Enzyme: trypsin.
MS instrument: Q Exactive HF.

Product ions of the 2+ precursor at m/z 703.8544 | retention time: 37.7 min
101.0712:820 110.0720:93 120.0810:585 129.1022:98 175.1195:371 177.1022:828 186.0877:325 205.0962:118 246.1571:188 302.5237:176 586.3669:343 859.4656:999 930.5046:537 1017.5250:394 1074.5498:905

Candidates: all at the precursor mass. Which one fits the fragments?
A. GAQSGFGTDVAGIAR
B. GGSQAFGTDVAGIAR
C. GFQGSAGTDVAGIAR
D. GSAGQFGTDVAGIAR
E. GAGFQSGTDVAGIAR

C (GFQGSAGTDVAGIAR).

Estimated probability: 99%
Assignments: 175.1195 is y1+ | 246.1571 is y2+ | 586.3669 is y6+ | 859.4656 is y9+ | 930.5046 is y10+ | 1017.5250 is y11+ | 1074.5498 is y12+ | 205.0962 is b2+ | 177.1022 is a2+ | 186.0877 is internal QG | 101.0712 is immonium Q | 120.0810 is immonium F